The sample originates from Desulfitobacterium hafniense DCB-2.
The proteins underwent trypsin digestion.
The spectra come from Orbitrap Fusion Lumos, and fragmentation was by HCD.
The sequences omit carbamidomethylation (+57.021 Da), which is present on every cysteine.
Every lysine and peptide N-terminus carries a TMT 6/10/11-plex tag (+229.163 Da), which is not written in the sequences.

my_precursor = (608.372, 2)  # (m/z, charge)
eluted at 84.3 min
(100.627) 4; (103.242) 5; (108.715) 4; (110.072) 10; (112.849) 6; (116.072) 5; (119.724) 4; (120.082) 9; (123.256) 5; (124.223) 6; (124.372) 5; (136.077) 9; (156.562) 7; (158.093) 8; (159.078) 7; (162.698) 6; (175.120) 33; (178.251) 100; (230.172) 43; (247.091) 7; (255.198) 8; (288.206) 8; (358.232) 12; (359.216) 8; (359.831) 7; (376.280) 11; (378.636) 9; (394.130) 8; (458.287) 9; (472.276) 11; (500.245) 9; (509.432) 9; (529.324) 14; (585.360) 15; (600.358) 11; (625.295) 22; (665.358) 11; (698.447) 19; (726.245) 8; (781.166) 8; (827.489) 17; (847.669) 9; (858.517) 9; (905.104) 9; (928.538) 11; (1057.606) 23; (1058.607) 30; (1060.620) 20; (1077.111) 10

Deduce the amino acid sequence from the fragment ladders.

A precursor at m/z 608.372 with charge 2+ means a neutral mass of 1214.729 Da.

y ladder, starting at 19.018 for water plus a proton, read from the C-terminus:
y1 175.120: +156.102 = R
y2 288.206: +113.086 = L/I
y(n) 858.517: +570.311 = an unread stretch
Gap from the last y ion to MH+: 357.22 = Q with the terminal +229.16

The b-ion series, read from the N-terminus, with a start of 1.007 (one proton):
b1 358.232: +357.225 = Q with the terminal +229.16
b2 472.276: +114.044 = N
b3 585.360: +113.084 = L/I
b4 698.447: +113.087 = L/I
b5 827.489: +129.042 = E
b6 928.538: +101.049 = T
Gap between the last b ion and the whole peptide (MH+, less water): 269.19 = tentatively L/I + R, order unknown

Result: QNLLETIR, 1214.719 Da (calculated). These steps cannot tell L from I.

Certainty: confident
Peak labels: 158.093 is y1-NH3, 175.120 is y1, 230.172 is intact tag, 288.206 is y2, 358.232 is b1, 472.276 is b2, 585.360 is b3, 698.447 is b4, 827.489 is b5, 858.517 is y7, 928.538 is b6